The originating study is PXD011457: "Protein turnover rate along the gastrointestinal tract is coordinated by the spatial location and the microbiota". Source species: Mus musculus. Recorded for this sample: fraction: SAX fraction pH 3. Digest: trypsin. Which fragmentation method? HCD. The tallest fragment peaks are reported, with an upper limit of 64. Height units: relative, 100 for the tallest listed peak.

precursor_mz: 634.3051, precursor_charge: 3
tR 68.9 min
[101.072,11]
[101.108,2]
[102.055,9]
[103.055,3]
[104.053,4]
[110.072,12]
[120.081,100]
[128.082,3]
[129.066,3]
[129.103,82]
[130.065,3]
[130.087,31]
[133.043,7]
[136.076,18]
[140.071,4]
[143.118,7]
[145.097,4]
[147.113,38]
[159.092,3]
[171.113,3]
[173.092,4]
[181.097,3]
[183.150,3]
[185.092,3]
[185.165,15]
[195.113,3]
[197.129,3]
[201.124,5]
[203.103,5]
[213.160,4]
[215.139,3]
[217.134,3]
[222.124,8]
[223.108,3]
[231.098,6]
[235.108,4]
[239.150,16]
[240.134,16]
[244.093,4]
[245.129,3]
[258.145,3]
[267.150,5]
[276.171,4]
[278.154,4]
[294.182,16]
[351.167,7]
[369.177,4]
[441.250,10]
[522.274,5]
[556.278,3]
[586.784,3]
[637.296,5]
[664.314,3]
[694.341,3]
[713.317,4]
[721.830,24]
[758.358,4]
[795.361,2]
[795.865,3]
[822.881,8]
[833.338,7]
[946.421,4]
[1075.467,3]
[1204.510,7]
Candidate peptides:
#1 QKEEIC(+57.02)RC(+57.02)IQDFFK (confidence 99%)
Modifications: carbamidomethylation on C6 and carbamidomethylation on C8
Error: -1.9 ppm
Share of listed intensity explained: 68%
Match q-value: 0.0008
Source protein: Translation initiation factor eIF2 assembly protein (Cdc123, Q8CII2)
Protein positions: 205-218
Ion assignments: 101.072 = a1 | 101.108 = Imm-K | 102.055 = Imm-E | 120.081 = b2-H2O++ | 129.103 = y1-H2O | 130.087 = y1-NH3 | 133.043 = Imm-C(cam) | 147.113 = y1 | 185.092 = b3-NH3++ | 239.150 = b2-H2O | 240.134 = b2-NH3 | 244.093 = QD internal | 258.145 = KE internal | 276.171 = y2-H2O | 294.182 = y2 | 369.177 = b3-NH3 | 441.250 = y3 | 556.278 = y4 | 637.296 = y9++ | 664.314 = b10-H2O++ | 721.830 = b11-H2O++ | 758.358 = y11++ | 795.361 = b12-H2O++ | 795.865 = b12-H2O++ 13C | 822.881 = y12++